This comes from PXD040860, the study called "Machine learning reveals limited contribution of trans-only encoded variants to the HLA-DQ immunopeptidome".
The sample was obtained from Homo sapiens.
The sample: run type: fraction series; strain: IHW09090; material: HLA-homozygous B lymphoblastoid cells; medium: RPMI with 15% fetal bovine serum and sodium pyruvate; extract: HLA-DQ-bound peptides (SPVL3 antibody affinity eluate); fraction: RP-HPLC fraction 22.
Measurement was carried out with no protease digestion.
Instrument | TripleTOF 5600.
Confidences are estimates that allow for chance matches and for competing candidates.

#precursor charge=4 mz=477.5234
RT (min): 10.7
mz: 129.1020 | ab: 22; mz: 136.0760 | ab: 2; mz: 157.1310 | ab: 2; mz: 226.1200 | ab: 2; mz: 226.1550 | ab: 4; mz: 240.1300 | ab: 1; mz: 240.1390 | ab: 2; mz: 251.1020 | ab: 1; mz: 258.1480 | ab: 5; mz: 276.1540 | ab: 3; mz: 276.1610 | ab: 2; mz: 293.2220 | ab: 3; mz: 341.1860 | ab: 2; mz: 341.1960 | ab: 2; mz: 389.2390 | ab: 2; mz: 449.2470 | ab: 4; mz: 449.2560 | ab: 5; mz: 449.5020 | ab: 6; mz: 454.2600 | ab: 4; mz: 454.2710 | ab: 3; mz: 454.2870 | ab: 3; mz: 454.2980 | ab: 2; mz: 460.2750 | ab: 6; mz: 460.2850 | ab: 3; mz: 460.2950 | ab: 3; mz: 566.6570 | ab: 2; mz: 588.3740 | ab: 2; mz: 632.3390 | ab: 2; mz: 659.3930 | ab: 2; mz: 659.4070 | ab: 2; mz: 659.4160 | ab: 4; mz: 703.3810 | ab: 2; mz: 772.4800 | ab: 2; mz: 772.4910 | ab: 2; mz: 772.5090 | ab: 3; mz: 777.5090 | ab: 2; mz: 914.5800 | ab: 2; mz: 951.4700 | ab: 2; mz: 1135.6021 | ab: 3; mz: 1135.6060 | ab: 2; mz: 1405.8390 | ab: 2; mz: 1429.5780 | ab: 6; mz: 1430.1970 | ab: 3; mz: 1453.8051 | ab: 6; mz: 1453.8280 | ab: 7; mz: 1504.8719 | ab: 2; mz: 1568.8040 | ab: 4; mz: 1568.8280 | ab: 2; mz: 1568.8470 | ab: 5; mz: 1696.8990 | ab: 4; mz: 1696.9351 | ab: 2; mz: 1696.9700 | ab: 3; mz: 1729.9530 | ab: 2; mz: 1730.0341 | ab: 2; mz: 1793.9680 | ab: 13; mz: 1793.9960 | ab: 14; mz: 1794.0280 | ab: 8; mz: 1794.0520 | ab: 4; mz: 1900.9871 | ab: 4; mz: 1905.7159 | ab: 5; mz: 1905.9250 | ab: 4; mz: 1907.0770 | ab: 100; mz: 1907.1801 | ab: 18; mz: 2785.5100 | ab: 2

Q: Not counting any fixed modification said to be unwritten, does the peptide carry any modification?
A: Yes. Mods: oxidation on M8.

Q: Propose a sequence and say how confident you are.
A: IPKDYKTM(+15.99)AALAKAIEK
How sure: 0.99
Also possible: none close

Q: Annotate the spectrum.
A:
| m/z | ion |
|---|---|
| 276.15 | y2 |
| 389.24 | y3 |
| 460.28 | y4 |
| 588.37 | y5 |
| 659.41 | y6 |
| 772.49 | y7 |
| 914.58 | y9 |
| 1453.81 | y13 |
| 1568.83 | y14 |
| 1696.94 | y15 |
| 1794.00 | y16 |
| 449.25 | y16⁴⁺ |
| 454.27 | b4 |
| 1135.60 | b10 |
| 129.10 | y1-H2O |
| 258.15 | y2-H2O |
| 1696.97 | b16-CH4SO |
| 1907.08 | prec |
| 136.08 | imm Y |
| 449.50 | y16⁴⁺ 13C |